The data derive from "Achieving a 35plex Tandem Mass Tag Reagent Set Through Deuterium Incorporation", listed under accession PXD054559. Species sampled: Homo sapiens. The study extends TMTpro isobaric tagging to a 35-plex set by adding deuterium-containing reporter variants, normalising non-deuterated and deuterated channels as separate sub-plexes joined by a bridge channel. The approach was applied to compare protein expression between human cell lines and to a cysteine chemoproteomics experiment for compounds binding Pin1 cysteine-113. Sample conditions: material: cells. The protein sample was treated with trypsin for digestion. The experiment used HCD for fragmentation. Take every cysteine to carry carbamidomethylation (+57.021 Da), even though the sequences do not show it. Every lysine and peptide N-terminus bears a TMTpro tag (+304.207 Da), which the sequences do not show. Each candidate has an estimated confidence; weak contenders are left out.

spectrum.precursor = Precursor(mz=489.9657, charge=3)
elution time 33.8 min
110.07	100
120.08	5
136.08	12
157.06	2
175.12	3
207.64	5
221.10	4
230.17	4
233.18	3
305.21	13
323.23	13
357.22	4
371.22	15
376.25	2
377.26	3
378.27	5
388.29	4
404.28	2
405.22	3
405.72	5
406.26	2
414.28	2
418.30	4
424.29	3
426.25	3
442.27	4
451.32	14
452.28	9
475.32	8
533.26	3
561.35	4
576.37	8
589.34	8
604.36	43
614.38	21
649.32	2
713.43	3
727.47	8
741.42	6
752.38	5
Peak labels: 451.32 (y1 +K), 614.38 (y2 +Y), 727.47 (y3 +L), 418.30 (b1 +L), 475.32 (b2 +G), 604.36 (b3 +E), 741.42 (b4 +H), 371.22 (b4^2), 576.37 (a3), 713.43 (a4), 110.07 (Imm-H), 136.08 (Imm-Y), 305.21 (tag ion)
Match: LGEHLYK
ID confidence: confident
Modified residues: only the fixed ones
Chemical formula: C56[13C]14H112N12[15N]4O17
Backbone bonds with an ion: 6 of 6
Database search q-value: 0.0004
Protein's organism: Homo sapiens
Measured neutral mass: 1466.875 Da